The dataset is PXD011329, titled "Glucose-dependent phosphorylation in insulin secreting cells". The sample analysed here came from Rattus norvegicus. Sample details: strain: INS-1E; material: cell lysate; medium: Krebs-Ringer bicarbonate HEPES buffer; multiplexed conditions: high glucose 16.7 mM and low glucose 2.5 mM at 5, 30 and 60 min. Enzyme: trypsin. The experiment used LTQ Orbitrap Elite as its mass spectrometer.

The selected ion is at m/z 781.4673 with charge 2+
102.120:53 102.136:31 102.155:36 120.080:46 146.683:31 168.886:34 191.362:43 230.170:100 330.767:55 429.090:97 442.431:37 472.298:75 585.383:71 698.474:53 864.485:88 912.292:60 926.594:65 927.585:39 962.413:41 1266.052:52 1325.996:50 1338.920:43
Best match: (+229.16)-LELILDEMK(+229.16) - 0.98
Modifications: a TMT 6/10/11-plex tag on the N-terminus and a TMT 6/10/11-plex tag on K9 | Elemental formula: C65[13C]8H126N12[15N]2O20S | Matched intensity: 29% | Backbone bonds with an ion: 4 of 8
Fragment assignments:
864.485 → y(5)
472.298 → b(2)
585.383 → b(3)
698.474 → b(4)
926.594 → b(6)